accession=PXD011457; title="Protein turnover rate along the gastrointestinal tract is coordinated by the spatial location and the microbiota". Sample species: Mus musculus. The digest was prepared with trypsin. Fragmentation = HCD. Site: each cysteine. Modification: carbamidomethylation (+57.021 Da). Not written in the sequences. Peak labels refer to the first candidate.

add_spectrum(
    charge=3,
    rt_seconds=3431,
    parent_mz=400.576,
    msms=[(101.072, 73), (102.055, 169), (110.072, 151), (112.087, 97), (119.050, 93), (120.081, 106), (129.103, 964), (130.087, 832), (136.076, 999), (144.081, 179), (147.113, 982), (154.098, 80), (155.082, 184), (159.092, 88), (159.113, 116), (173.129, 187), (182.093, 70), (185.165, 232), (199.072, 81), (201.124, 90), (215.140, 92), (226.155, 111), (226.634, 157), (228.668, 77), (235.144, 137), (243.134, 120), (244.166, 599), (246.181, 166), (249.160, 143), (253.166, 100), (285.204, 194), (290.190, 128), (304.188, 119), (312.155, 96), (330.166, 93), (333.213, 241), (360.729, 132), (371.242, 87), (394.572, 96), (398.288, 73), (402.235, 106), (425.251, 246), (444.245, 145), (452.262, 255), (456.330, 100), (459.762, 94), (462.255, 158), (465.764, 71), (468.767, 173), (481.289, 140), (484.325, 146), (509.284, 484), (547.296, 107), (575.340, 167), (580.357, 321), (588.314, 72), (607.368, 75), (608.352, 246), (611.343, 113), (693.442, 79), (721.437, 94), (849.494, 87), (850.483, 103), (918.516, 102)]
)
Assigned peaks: 147.113 is y1 +K, 246.181 is y2 +V, 333.213 is y3 +S, 462.255 is y4 +E, 575.340 is y5 +L, 129.103 is y1-H2O, 130.087 is y1-NH3, 444.245 is y4-H2O, 182.093 is b2-H2O, 452.262 is b4-NH3, 226.634 is b4-NH3²⁺, 509.284 is b5-NH3, 607.368 is b6-H2O, 608.352 is b6-NH3, 304.188 is b6-H2O²⁺, 721.437 is b7-NH3, 360.729 is b7-H2O²⁺, 849.494 is b8-H2O, 850.483 is b8-NH3, 425.251 is b8-H2O²⁺, 468.767 is b9-H2O²⁺, 101.072 is a1, 394.572 is parent-H2O³⁺, 215.140 is internal LE-CO, 243.134 is internal LE, 312.155 is internal LES-H2O, 330.166 is internal LES, 102.055 is imm E, 112.087 is imm R-NH3
Putative IDs: {"QALRGVLESVK": "very strong"}
Modified residues: none; Theoretical neutral mass: 1198.7034 Da; Backbone bonds with an ion: 5 of 10; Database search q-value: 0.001; Species: Mus musculus; Measured neutral mass: 1198.706 Da; Stretches of unproven order: Q1-V6